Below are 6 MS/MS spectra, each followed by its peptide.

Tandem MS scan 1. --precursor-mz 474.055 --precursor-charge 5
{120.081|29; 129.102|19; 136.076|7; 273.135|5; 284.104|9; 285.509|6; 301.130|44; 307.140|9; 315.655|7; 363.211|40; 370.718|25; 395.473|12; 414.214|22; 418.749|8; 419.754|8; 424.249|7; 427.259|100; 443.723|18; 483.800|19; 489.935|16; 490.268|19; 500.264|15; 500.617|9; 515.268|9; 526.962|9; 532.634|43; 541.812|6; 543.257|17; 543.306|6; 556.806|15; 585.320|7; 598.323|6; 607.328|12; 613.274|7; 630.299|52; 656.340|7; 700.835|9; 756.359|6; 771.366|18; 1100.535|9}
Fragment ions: {"y6^2": 370.718, "y7^2 +L": 427.259, "y8^2 +I": 483.800, "y13^3": 532.634, "b2 +YH": 301.130, "b3 +I": 414.214, "b4 +E": 543.257, "b5 +L": 656.340, "b6 +D": 771.366, "b11^2": 700.835, "y1-18": 129.102, "y7-17^2": 418.749, "a2": 273.135, "internal-PRFND": 630.299, "imm(F)": 120.081, "imm(Y)": 136.076}
Sequence: YHIELDPRFNDILGRHSRK
Reliability: 0.90
Intensity explained: 62%
Protein: Casein kinase II subunit alpha (LOC113496312, A0A7E5VSF8)
Neutral mass: 2365.239 Da

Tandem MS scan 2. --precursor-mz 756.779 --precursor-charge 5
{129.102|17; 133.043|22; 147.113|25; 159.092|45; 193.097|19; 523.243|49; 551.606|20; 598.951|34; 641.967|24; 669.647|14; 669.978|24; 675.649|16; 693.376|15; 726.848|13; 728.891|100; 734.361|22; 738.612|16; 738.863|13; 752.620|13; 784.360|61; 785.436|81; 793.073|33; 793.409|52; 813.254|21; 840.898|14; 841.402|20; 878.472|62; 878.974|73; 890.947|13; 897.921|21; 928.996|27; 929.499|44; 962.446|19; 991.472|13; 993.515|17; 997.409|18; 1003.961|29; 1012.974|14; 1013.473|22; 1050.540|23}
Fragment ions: {"y1 +K": 147.113, "y12^2": 693.376, "y13^2 +A": 728.891, "y14^2 +I": 785.436, "y15^2 +W": 878.472, "y16^2 +T": 928.996, "y17^2 +E": 993.515, "y18^2 +N": 1050.540, "b12^2": 726.848, "b13^2 +D": 784.360, "b13^3": 523.243, "b14^2 +I": 840.898, "b15^2 +N": 897.921, "b15^3": 598.951, "b16^2 +E": 962.446, "b16^3": 641.967, "b17^2 +T": 1012.974, "b17^3": 675.649, "b25^3": 1013.473, "y1-18": 129.102, "b17-18^2": 1003.961, "a2": 193.097, "imm(W)": 159.092, "b14^2 isotope": 841.402, "y15^2 isotope": 878.974, "y16^2 isotope": 929.499}
Sequence: GYDLHHHLRDAHDINETWIAERTEQTLNGPLK
Reliability: 0.90
Intensity explained: 75%
Protein: Zinc finger protein Xfin-like (LOC113492953, A0A7E5VE32)
Neutral mass: 3778.859 Da

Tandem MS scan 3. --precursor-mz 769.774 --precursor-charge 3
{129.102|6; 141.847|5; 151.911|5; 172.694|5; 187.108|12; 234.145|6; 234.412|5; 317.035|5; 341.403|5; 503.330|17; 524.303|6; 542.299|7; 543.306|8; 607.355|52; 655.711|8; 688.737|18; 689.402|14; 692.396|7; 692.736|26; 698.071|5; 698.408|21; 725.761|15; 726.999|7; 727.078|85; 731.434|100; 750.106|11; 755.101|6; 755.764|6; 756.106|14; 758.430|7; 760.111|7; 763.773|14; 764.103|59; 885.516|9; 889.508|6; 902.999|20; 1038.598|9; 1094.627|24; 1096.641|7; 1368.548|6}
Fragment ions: {"y2 +SK": 234.145, "y4 +IR": 503.330, "y10^2": 607.355, "y18^3": 698.408, "y19^2 +V": 1096.641, "y19^3": 731.434, "b10": 1094.627, "b16^2": 902.999, "y1-18": 129.102, "y9-17^2": 542.299, "y18-17^2": 1038.598, "a2": 187.108, "prec-18^3": 763.773, "prec-17^3": 764.103}
Sequence: DVPARVTLLELPNRTEIRSK
Reliability: 0.90
Intensity explained: 54%
Protein: Eukaryotic translation initiation factor 3 subunit B (LOC113494682, A0A7E5VL21)
Neutral mass: 2306.300 Da

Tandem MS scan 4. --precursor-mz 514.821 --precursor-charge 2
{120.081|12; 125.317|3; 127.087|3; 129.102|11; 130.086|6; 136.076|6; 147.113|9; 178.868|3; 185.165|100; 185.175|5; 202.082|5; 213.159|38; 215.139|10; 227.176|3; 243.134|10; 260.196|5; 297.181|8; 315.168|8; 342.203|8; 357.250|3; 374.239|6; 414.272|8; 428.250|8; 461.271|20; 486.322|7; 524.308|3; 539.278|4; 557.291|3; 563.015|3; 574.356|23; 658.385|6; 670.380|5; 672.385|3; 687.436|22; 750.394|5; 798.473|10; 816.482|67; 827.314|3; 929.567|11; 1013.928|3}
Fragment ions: {"y1 +K": 147.113, "y2 +L": 260.196, "y3 +N": 374.239, "y4 +S": 461.271, "y5 +L": 574.356, "y6 +I": 687.436, "y7 +E": 816.482, "y8 +I": 929.567, "b2 +VI": 213.159, "b3 +E": 342.203, "y1-18": 129.102, "y1-17": 130.086, "y7-18": 798.473, "a2": 185.165, "internal-SN": 202.082, "internal-IE-28": 215.139, "internal-IL": 227.176, "internal-IE": 243.134, "internal-LSN": 315.168, "internal-ILSN": 428.250}
Sequence: VIEILSNLK
Reliability: 0.99
Intensity explained: 80%
Protein: E3 SUMO-protein ligase RanBP2-like (LOC113492734, A0A7E5VD10)
Neutral mass: 1027.627 Da

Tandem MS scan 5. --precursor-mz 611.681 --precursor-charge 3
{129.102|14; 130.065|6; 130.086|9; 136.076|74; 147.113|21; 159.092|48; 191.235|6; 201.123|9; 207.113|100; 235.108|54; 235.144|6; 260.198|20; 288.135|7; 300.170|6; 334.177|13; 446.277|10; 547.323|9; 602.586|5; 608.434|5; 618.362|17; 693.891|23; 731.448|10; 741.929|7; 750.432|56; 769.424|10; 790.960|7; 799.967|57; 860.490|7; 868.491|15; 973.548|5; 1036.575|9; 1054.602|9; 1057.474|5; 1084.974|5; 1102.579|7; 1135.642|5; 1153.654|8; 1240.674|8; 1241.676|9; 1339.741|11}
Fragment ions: {"y1 +K": 147.113, "y2 +I": 260.198, "y3 +W": 446.277, "y4 +T": 547.323, "y5 +A": 618.362, "y6 +L": 731.448, "y7 +E": 860.490, "y12^2": 693.891, "y13^2 +L": 750.432, "y14^2 +V": 799.967, "b2 +AY": 235.108, "b3 +V": 334.177, "b9": 973.548, "b10 +E": 1102.579, "y1-18": 129.102, "y1-17": 130.086, "y14-18^2": 790.960, "a2": 207.113, "internal-TW": 288.135, "internal-WI": 300.170, "imm(Y)": 136.076, "imm(W)": 159.092}
Sequence: AYVLVREAAELATWIK
Reliability: 0.99
Intensity explained: 81%
Protein: Spectrin alpha chain isoform X1 (LOC113494614, A0A7E5VKL6)
Neutral mass: 1832.021 Da

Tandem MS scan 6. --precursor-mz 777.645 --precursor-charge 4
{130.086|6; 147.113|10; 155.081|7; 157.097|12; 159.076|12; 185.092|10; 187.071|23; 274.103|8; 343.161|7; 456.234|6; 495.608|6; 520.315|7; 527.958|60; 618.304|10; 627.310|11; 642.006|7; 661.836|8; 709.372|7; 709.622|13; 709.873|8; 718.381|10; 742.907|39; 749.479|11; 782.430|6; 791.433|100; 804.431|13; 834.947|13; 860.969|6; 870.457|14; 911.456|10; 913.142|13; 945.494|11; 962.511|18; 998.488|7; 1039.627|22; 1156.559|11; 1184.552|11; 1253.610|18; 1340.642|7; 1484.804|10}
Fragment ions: {"y1 +K": 147.113, "y10": 1039.627, "y10^2": 520.315, "y15": 1484.804, "y15^2": 742.907, "y15^3": 495.608, "y16^2 +P": 791.433, "y16^3": 527.958, "y17^2 +S": 834.947, "y20^2 +PSA": 962.511, "y20^3": 642.006, "y28^3": 913.142, "y29^3 +P": 945.494, "y29^4": 709.372, "b2 +GE": 187.071, "b3 +S": 274.103, "b12": 1184.552, "y1-17": 130.086, "y16-18^2": 782.430, "a2": 159.076, "a12": 1156.559, "internal-PG": 155.081, "internal-GV": 157.097, "internal-SP": 185.092, "internal-PSAS": 343.161, "y29^4 isotope": 709.622, "y29^4 2nd isotope": 709.873}
Sequence: GESPGAAEERSLPSASPPSSSSPGVERVAAIK
Reliability: 0.90
Intensity explained: 78%
Protein: Ataxin-2-like protein (LOC113495904, A0A7E5VQT9)
Neutral mass: 3106.551 Da

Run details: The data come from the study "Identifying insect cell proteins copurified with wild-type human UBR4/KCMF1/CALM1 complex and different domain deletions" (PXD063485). The analysed material came from Trichoplusia ni. The digestion used trypsin. Setup: Orbitrap Exploris 480, HCD.